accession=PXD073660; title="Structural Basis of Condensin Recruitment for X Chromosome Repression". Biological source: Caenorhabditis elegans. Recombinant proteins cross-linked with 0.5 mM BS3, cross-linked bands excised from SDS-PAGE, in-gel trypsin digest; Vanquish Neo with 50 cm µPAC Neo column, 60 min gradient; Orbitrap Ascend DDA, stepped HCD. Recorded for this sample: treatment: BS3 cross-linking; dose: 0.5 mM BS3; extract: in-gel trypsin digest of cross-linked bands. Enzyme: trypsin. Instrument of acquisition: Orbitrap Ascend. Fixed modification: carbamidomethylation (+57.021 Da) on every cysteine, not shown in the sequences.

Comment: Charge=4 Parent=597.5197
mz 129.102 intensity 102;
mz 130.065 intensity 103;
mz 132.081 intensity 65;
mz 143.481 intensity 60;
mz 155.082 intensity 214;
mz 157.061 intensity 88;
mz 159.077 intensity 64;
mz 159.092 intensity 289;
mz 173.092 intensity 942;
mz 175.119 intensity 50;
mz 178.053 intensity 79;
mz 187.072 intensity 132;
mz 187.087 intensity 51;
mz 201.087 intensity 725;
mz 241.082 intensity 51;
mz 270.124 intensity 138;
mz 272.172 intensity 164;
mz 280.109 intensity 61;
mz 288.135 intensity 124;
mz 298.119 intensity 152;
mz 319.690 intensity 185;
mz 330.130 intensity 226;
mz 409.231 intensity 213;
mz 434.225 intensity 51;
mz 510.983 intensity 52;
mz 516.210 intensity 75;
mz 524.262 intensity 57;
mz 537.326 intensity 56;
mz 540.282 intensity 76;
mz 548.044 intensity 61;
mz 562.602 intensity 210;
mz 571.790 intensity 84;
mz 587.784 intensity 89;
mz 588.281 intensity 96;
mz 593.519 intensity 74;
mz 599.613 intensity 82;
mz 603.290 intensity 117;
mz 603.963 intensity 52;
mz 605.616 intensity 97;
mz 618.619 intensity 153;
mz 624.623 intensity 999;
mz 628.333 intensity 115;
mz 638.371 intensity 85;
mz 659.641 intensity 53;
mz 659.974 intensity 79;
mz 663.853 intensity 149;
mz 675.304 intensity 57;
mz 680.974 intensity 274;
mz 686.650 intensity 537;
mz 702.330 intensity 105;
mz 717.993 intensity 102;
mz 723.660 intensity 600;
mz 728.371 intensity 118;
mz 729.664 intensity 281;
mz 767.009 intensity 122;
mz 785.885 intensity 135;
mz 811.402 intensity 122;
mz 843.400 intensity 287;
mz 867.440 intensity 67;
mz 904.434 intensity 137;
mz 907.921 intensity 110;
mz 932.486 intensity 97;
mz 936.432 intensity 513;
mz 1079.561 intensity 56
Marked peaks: y1 (175.12), y2 (272.17), y3 (409.23), y4 (537.33), y5 (638.37), y5^2 (319.69), y7 (867.44), y7^2 (434.23), y9^2 (571.79), y10^2 (628.33), y11^2 (663.85), y12^2 (728.37), y13^2 (785.89), y13^3 (524.26), y14^2 (843.40), y14^3 (562.60), y15^2 (907.92), y15^3 (605.62), y16^2 (936.43), y16^3 (624.62), y17^3 (686.65), y18^3 (729.66), b2 (201.09), b3 (330.13), b4 (516.21), y14-64^2 (811.40), y16-64^2 (904.43), a2 (173.09), int. GE-28 (159.08), int. GE (187.07), imm W (159.09)
Rank 1: AEEWGEDDEAIM[+15.9949]KNDTKHPR (near certain)
Modified residues: oxidation on M12
Matched intensity: 66%
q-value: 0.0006
Protein match: Condensin complex subunit dpy-26 (dpy-26, G5EGE9)
Measured neutral mass: 2386.050 Da
Stretches of unproven order: A1-E2, M12-K13, N14-D15